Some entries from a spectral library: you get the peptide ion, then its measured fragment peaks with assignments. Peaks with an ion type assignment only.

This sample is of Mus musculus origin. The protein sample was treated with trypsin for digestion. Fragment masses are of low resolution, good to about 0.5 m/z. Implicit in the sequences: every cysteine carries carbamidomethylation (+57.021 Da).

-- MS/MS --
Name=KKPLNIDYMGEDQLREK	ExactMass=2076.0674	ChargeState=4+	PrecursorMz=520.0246
m/z (Th)	Height	annotation
325.3	45	b8^3
394.9	13	y6^2
405.5	11	b7^2
432.3	16	y3
450.4	11	b4-NH3
467.4	16	b4
488.0	85	y8^2
545.4	21	y4
553.5	100	y9^2
564.4	24	b5-NH3
581.4	19	b5
634.9	25	y10^2
656.4	11	y5-NH3
673.5	25	y5
674.4	12	y5+i
683.6	11	y11-H2O^2
692.5	51	y11^2
788.5	28	y6
789.4	14	y6+i
956.5	12	y8-H2O
974.6	80	y8
975.6	39	y8+i
1105.6	20	y9
1106.6	17	y9+i
Confidence in the match: near certain, 99%

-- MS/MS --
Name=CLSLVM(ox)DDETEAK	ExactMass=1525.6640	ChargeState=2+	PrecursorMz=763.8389
m/z (Th)	Height	annotation
129.2	75	y1-H2O
147.2	26	y1
218.2	27	y2
246.1	100	a2
274.1	29	b2
343.1	54	b3-H2O
347.3	24	y3
361.3	54	b3
448.3	38	y4
457.3	27	b4-NH3
954.5	40	y8
1253.5	25	y11
Confidence in the match: near certain, 99%

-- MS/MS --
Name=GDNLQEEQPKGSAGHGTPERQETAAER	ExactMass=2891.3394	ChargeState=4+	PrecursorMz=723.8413
m/z (Th)	Height	annotation
287.1	23	b3
593.8	39	y10^2
628.4	42	y18^3
660.6	71	y19^3
673.0	41	y12^2
676.4	23	y6
706.4	28	b14^2
831.8	56	y23^3
849.3	21	y16^2
877.6	54	y17^2
990.3	100	y19^2
Confidence in the match: near certain, 99%

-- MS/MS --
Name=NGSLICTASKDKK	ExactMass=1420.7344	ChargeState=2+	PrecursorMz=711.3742
m/z (Th)	Height	annotation
129.1	65	y1-H2O
172.0	36	b2
241.1	75	b3-H2O
259.1	40	b3
275.2	36	y2
354.2	51	b4-H2O
372.2	43	b4
469.0	29	y8^2
676.5	31	y6
702.4	30	parent-H2O^2
777.6	29	y7
937.6	100	y8
938.4	39	y8+i
1050.6	67	y9
1163.7	43	y10
Confidence in the match: near certain, 99%